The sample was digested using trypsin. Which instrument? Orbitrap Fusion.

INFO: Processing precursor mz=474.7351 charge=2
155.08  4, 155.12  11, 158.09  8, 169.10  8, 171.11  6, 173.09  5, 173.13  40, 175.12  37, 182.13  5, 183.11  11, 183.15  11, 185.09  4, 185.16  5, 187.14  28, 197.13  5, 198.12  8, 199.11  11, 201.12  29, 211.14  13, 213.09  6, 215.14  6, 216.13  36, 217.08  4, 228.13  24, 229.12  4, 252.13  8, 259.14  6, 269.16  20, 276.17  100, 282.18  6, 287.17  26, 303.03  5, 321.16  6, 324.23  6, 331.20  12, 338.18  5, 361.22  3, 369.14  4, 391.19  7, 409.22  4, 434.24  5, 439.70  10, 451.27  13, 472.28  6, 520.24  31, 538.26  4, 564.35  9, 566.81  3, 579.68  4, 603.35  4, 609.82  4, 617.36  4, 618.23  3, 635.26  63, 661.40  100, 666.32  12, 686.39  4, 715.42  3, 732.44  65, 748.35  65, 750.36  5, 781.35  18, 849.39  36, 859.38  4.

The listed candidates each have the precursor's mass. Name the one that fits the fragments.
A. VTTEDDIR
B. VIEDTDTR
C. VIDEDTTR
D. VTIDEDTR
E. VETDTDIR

Selected: D, VTIDEDTR. The b and y ion matches total 4 for A, 4 for B, 3 for C, 8 for D and 3 for E.

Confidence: almost certain, 99%
Identified fragments:
- y2+, 276.17
- y6+, 748.35
- y5+, 635.26
- a2+, 173.13
- y1+, 175.12
- y7+, 849.39
- y4+, 520.24
- b2+, 201.12
- internal TI-CO, 187.14
- b2-H2O+, 183.11
- y1-NH3+, 158.09
- y3+, 391.19
- internal TI, 215.14
- y2-NH3+, 259.14
- internal TI-H2O, 197.13
- internal DT, 217.08
- internal ID, 229.12
- y5-NH3+, 618.23
Likely interfering peptide: SKAPIIYR, charge 2, m/z 474.29; its peaks: b2+ 216.13, b3+ 287.17, y2+ 338.18, y3+ 451.27, y4+ 564.35, y5+ 661.40, y6+ 732.44